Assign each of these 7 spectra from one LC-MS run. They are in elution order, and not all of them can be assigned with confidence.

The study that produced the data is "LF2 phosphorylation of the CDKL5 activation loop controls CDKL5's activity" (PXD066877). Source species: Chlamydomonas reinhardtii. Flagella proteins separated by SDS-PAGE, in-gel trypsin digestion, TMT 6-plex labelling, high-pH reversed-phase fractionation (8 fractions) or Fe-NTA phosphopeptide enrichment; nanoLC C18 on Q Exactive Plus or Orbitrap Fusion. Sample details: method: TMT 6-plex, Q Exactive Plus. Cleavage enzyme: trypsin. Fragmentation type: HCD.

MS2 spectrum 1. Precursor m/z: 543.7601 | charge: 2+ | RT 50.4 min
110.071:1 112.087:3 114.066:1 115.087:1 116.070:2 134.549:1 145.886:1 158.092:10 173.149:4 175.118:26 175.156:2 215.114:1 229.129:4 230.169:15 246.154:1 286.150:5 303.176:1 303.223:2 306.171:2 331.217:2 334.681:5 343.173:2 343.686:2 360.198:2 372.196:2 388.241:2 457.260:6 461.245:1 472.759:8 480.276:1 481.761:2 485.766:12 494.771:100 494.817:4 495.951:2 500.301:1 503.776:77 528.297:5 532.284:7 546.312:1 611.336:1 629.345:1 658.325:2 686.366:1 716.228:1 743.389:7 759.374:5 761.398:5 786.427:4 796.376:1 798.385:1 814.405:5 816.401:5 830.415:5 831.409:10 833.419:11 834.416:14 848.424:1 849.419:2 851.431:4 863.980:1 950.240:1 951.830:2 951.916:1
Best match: [+229.1629]-TGS[+79.9663]ATGGAR
Est. probability: 98%
Modifications: a TMT 6/10/11-plex tag on the N-terminus and phosphorylation on S3; Elemental formula: C37[13C]4H73N13[15N]O18P
Identified fragments:
110.071 1 ?
112.087 3 Imm-R-NH3
114.066 1 ?
115.087 1 ?
116.070 2 ?
134.549 1 ?
145.886 1 ?
158.092 10 y1-NH3
173.149 4 ?
175.118 26 y1
175.156 2 ?
215.114 1 ?
229.129 4 y2-NH3
230.169 15 whole tag
246.154 1 y2
286.150 5 y3-NH3
303.176 1 y3
303.223 2 a1
306.171 2 ?
331.217 2 b1
334.681 5 ?
343.173 2 y4-NH3
343.686 2 ?
360.198 2 y4
372.196 2 ?
388.241 2 b2
457.260 6 b3-H3PO4
461.245 1 y5
472.759 8 ?
480.276 1 ?
481.761 2 ?
485.766 12 ?
494.771 100 parent-H3PO4++
494.817 4 ?
495.951 2 ?
500.301 1 ?
503.776 77 ?
528.297 5 b4-H3PO4
532.284 7 y6
546.312 1 ?
611.336 1 ?
629.345 1 b5-H3PO4
658.325 2 y8-H3PO4
686.366 1 b6-H3PO4
716.228 1 ?
743.389 7 b7-H3PO4
759.374 5 ?
761.398 5 ?
786.427 4 ?
796.376 1 ?
798.385 1 ?
814.405 5 ?
816.401 5 ?
830.415 5 ?
831.409 10 ?
833.419 11 ?
834.416 14 ?
848.424 1 ?
849.419 2 ?
851.431 4 ?
863.980 1 ?
950.240 1 ?
951.830 2 ?
951.916 1 ?

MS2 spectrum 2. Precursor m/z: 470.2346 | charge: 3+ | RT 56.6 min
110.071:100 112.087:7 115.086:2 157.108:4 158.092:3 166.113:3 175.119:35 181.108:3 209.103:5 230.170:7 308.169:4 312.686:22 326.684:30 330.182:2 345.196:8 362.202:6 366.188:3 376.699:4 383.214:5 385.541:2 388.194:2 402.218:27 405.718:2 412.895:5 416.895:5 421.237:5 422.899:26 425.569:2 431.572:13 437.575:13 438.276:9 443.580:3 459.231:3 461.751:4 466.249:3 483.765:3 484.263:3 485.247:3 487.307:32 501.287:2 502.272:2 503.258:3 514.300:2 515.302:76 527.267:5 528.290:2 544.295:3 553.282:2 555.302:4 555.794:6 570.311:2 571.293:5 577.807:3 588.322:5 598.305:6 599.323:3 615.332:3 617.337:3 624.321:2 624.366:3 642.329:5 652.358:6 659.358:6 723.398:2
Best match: [+229.1629]-DGLHAS[+79.9663]TSRR
Est. probability: 40%
Lower-ranked matches: [+229.1629]-DGLHASTS[+79.9663]RR, probability 30%; [+229.1629]-DGLHAST[+79.9663]SRR, probability 30%
Too few site-determining ions to place the modification firmly.
Identified fragments, assuming the first:
110.071 100 Imm-H
112.087 7 Imm-R-NH3
115.086 2 ?
157.108 4 y1-H2O
158.092 3 y1-NH3
166.113 3 y2++
175.119 35 y1
181.108 3 int HA-CO
209.103 5 int HA
230.170 7 whole tag
308.169 4 int GLH
312.686 22 ?
326.684 30 b4++
330.182 2 y6-H3PO4++
345.196 8 b1
362.202 6 b5++
366.188 3 ?
376.699 4 ?
383.214 5 ?
385.541 2 ?
388.194 2 ?
402.218 27 b2
405.718 2 ?
412.895 5 ?
416.895 5 ?
421.237 5 ?
422.899 26 ?
425.569 2 ?
431.572 13 ?
437.575 13 parent-H3PO4+++
438.276 9 ?
443.580 3 ?
459.231 3 ?
461.751 4 ?
466.249 3 ?
483.765 3 y9-H3PO4++
484.263 3 y9-H3PO4++ isotope
485.247 3 ?
487.307 32 a3
501.287 2 y4-H2O
502.272 2 y4-NH3
503.258 3 ?
514.300 2 ?
515.302 76 b3
527.267 5 ?
528.290 2 ?
544.295 3 ?
553.282 2 ?
555.302 4 ?
555.794 6 ?
570.311 2 ?
571.293 5 ?
577.807 3 ?
588.322 5 y5-H3PO4
598.305 6 ?
599.323 3 ?
615.332 3 ?
617.337 3 ?
624.321 2 ?
624.366 3 a4
642.329 5 ?
652.358 6 b4
659.358 6 y6-H3PO4
723.398 2 b5

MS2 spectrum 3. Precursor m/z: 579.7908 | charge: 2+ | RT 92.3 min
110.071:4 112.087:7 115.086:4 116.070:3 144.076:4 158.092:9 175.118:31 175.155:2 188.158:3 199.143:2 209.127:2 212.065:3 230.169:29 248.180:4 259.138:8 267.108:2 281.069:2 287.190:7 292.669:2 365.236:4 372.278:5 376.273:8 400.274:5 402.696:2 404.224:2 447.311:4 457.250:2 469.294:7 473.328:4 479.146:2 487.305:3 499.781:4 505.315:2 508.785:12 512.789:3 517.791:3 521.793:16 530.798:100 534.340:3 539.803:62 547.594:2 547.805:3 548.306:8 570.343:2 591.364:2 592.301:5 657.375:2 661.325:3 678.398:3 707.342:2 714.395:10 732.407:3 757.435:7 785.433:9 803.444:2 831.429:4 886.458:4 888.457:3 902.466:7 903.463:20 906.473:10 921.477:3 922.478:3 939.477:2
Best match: [+229.1629]-GLS[+79.9663]TSGATR
Est. probability: 85%
Lower-ranked matches: [+229.1629]-GLSTS[+79.9663]GATR, probability 5%; [+229.1629]-GLST[+79.9663]SGATR, probability 5%
Too few site-determining ions to place the modification firmly.
Modifications: a TMT 6/10/11-plex tag on the N-terminus and phosphorylation on S3; Elemental formula: C41[13C]4H81N13[15N]O19P
Identified fragments, assuming the first:
110.071 4 ?
112.087 7 Imm-R-NH3
115.086 4 ?
116.070 3 ?
144.076 4 ?
158.092 9 y1-NH3
175.118 31 y1
175.155 2 ?
188.158 3 ?
199.143 2 ?
209.127 2 ?
212.065 3 ?
230.169 29 whole tag
248.180 4 ?
259.138 8 y2-NH3
267.108 2 ?
281.069 2 ?
287.190 7 b1
292.669 2 ?
365.236 4 ?
372.278 5 a2
376.273 8 ?
400.274 5 b2
402.696 2 ?
404.224 2 y4
447.311 4 ?
457.250 2 ?
469.294 7 b3-H3PO4
473.328 4 ?
479.146 2 ?
487.305 3 ?
499.781 4 ?
505.315 2 ?
508.785 12 ?
512.789 3 ?
517.791 3 ?
521.793 16 ?
530.798 100 parent-H3PO4++
534.340 3 ?
539.803 62 ?
547.594 2 ?
547.805 3 ?
548.306 8 ?
570.343 2 b4-H3PO4
591.364 2 ?
592.301 5 y6
657.375 2 b5-H3PO4
661.325 3 y7-H3PO4
678.398 3 ?
707.342 2 ?
714.395 10 b6-H3PO4
732.407 3 ?
757.435 7 ?
785.433 9 b7-H3PO4
803.444 2 ?
831.429 4 ?
886.458 4 ?
888.457 3 ?
902.466 7 ?
903.463 20 ?
906.473 10 ?
921.477 3 ?
922.478 3 ?
939.477 2 ?

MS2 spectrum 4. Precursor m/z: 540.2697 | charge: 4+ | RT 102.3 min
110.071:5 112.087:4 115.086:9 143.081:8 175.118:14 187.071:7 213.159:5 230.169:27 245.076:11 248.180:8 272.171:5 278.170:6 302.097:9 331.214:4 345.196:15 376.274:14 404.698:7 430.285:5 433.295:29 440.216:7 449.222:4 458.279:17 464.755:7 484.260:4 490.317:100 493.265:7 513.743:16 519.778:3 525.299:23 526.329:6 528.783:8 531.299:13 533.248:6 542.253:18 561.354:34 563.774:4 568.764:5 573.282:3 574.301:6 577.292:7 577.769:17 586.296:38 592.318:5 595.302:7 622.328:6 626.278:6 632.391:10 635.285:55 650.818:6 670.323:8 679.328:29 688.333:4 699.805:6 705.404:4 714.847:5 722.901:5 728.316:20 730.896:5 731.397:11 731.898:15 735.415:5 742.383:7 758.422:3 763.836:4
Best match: [+229.1629]-RASTT[+79.9663]AEGADEGAAAGGK[+229.1629]
Est. probability: 45%
Lower-ranked matches: [+229.1629]-RAS[+79.9663]TTAEGADEGAAAGGK[+229.1629], probability 30%; [+229.1629]-RAST[+79.9663]TAEGADEGAAAGGK[+229.1629], probability 25%
Too few site-determining ions to place the modification firmly.
Identified fragments, assuming the first:
110.071 5 ?
112.087 4 Imm-R-NH3
115.086 9 int AA-CO
143.081 8 int AA
175.118 14 ?
187.071 7 int EG
213.159 5 ?
230.169 27 whole tag
245.076 11 int DE
248.180 8 ?
272.171 5 ?
278.170 6 ?
302.097 9 int DEG
331.214 4 ?
345.196 15 ?
376.274 14 y1
404.698 7 b5-H2O++
430.285 5 ?
433.295 29 y2
440.216 7 b6-H2O++
449.222 4 b6++
458.279 17 ?
464.755 7 b7-H3PO4++
484.260 4 ?
490.317 100 y3
493.265 7 b8-H3PO4++
513.743 16 b7++
519.778 3 ?
525.299 23 ?
526.329 6 b3-H2O
528.783 8 b9-H3PO4++
531.299 13 ?
533.248 6 b8-H2O++
542.253 18 b8++
561.354 34 y4
563.774 4 ?
568.764 5 b9-H2O++
573.282 3 ?
574.301 6 ?
577.292 7 ?
577.769 17 b9++
586.296 38 b10-H3PO4++
592.318 5 ?
595.302 7 ?
622.328 6 ?
626.278 6 b10-H2O++
632.391 10 y5
635.285 55 b10++
650.818 6 b11-H3PO4++
670.323 8 ?
679.328 29 b12-H3PO4++
688.333 4 ?
699.805 6 b11++
705.404 4 ?
714.847 5 b13-H3PO4++
722.901 5 ?
728.316 20 b12++
730.896 5 ?
731.397 11 ?
731.898 15 ?
735.415 5 ?
742.383 7 ?
758.422 3 ?
763.836 4 b13++

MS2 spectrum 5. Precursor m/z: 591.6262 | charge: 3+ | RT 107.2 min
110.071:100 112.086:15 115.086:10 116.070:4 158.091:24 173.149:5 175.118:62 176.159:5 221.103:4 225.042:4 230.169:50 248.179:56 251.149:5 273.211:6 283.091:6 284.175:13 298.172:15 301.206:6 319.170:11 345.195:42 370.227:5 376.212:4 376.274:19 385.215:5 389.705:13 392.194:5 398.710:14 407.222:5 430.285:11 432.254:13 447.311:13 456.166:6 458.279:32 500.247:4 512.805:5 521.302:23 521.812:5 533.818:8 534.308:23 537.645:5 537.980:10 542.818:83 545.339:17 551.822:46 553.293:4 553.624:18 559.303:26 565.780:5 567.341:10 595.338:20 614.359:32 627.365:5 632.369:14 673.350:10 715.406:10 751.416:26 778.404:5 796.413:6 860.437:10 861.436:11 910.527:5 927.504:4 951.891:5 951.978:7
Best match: [+229.1629]-DLHSNQHS[+79.9663]LLGSR
Est. probability: 98%
Modifications: a TMT 6/10/11-plex tag on the N-terminus and phosphorylation on S8; Elemental formula: C68[13C]4H119N23[15N]O26P
Identified fragments:
110.071 100 Imm-H
112.086 15 Imm-R-NH3
115.086 10 ?
116.070 4 ?
158.091 24 y1-NH3
173.149 5 ?
175.118 62 y1
176.159 5 ?
221.103 4 ?
225.042 4 ?
230.169 50 whole tag
248.179 56 ?
251.149 5 int LH
273.211 6 ?
283.091 6 ?
284.175 13 ?
298.172 15 b3++
301.206 6 ?
319.170 11 y3
345.195 42 b1
370.227 5 ?
376.212 4 y7-H3PO4++
376.274 19 ?
385.215 5 ?
389.705 13 b5-H2O++
392.194 5 ?
398.710 14 b5++
407.222 5 ?
430.285 11 a2
432.254 13 y4
447.311 13 ?
456.166 6 ?
458.279 32 b2
500.247 4 ?
512.805 5 ?
521.302 23 ?
521.812 5 ?
533.818 8 ?
534.308 23 ?
537.645 5 ?
537.980 10 ?
542.818 83 ?
545.339 17 y5
551.822 46 ?
553.293 4 ?
553.624 18 ?
559.303 26 ?
565.780 5 b8-H3PO4++
567.341 10 a3
595.338 20 b3
614.359 32 y6-H3PO4
627.365 5 ?
632.369 14 ?
673.350 10 ?
715.406 10 ?
751.416 26 y7-H3PO4
778.404 5 b5-H2O
796.413 6 b5
860.437 10 ?
861.436 11 ?
910.527 5 ?
927.504 4 ?
951.891 5 ?
951.978 7 ?

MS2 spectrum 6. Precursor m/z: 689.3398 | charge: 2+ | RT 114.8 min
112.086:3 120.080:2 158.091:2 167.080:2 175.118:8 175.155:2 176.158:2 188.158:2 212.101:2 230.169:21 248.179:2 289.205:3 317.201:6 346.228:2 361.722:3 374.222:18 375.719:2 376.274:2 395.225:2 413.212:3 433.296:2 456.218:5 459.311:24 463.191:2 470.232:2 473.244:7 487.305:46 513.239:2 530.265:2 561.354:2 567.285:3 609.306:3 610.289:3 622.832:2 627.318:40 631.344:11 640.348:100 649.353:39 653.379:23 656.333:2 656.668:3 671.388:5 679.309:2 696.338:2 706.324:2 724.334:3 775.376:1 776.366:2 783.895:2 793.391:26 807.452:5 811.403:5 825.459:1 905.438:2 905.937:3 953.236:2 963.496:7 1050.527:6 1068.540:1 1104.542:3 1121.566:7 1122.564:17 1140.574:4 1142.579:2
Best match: [+229.1629]-SGLPS[+79.9663]PGPGGSR
Est. probability: 99%
Modifications: a TMT 6/10/11-plex tag on the N-terminus and phosphorylation on S5; Elemental formula: C52[13C]4H94N16[15N]O21P
Identified fragments:
112.086 3 Imm-R-NH3
120.080 2 ?
158.091 2 y1-NH3
167.080 2 ?
175.118 8 y1
175.155 2 ?
176.158 2 ?
188.158 2 ?
212.101 2 int GPG
230.169 21 whole tag
248.179 2 ?
289.205 3 a1
317.201 6 b1
346.228 2 a2
361.722 3 ?
374.222 18 b2
375.719 2 ?
376.274 2 ?
395.225 2 ?
413.212 3 ?
433.296 2 ?
456.218 5 y5-NH3
459.311 24 a3
463.191 2 ?
470.232 2 ?
473.244 7 y5
487.305 46 b3
513.239 2 y6-NH3
530.265 2 y6
561.354 2 ?
567.285 3 ?
609.306 3 y7-H2O
610.289 3 y7-NH3
622.832 2 ?
627.318 40 y7
631.344 11 ?
640.348 100 parent-H3PO4++
649.353 39 ?
653.379 23 b5-H3PO4
656.333 2 ?
656.668 3 ?
671.388 5 ?
679.309 2 ?
696.338 2 y8-H3PO4
706.324 2 ?
724.334 3 ?
775.376 1 ?
776.366 2 ?
783.895 2 ?
793.391 26 y9-H3PO4
807.452 5 b7-H3PO4
811.403 5 ?
825.459 1 ?
905.438 2 ?
905.937 3 ?
953.236 2 ?
963.496 7 y11-H3PO4
1050.527 6 ?
1068.540 1 ?
1104.542 3 ?
1121.566 7 ?
1122.564 17 ?
1140.574 4 ?
1142.579 2 ?

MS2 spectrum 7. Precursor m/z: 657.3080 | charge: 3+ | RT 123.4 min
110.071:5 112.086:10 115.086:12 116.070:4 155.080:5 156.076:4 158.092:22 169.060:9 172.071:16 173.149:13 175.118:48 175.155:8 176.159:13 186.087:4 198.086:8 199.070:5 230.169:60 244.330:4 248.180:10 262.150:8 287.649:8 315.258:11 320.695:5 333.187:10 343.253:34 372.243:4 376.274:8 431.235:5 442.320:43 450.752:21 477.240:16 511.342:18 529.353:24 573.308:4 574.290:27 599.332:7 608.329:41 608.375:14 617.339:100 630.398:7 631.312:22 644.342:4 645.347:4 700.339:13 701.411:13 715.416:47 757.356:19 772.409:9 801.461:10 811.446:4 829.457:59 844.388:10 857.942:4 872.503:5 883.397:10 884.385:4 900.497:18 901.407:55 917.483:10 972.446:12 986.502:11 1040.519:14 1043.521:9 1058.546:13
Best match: [+229.1629]-LVSEGNAAGSGS[+79.9663]GPGSASR
Est. probability: 95%
Modifications: a TMT 6/10/11-plex tag on the N-terminus and phosphorylation on S12; Elemental formula: C73[13C]4H130N24[15N]O33P
Identified fragments:
110.071 5 ?
112.086 10 Imm-R-NH3
115.086 12 ?
116.070 4 ?
155.080 5 int GP
156.076 4 ?
158.092 22 y1-NH3
169.060 9 ?
172.071 16 int GN
173.149 13 ?
175.118 48 y1
175.155 8 ?
176.159 13 ?
186.087 4 int NA
198.086 8 ?
199.070 5 ?
230.169 60 whole tag
244.330 4 ?
248.180 10 ?
262.150 8 y2
287.649 8 y6++
315.258 11 a1
320.695 5 ?
333.187 10 y3
343.253 34 b1
372.243 4 ?
376.274 8 ?
431.235 5 ?
442.320 43 b2
450.752 21 ?
477.240 16 y5
511.342 18 b3-H2O
529.353 24 b3
573.308 4 ?
574.290 27 y6
599.332 7 ?
608.329 41 ?
608.375 14 ?
617.339 100 ?
630.398 7 ?
631.312 22 y7
644.342 4 ?
645.347 4 ?
700.339 13 y8-H3PO4
701.411 13 ?
715.416 47 b5
757.356 19 y9-H3PO4
772.409 9 ?
801.461 10 a6
811.446 4 b6-H2O
829.457 59 b6
844.388 10 y10-H3PO4
857.942 4 ?
872.503 5 a7
883.397 10 ?
884.385 4 ?
900.497 18 b7
901.407 55 y11-H3PO4
917.483 10 ?
972.446 12 y12-H3PO4
986.502 11 ?
1040.519 14 ?
1043.521 9 ?
1058.546 13 ?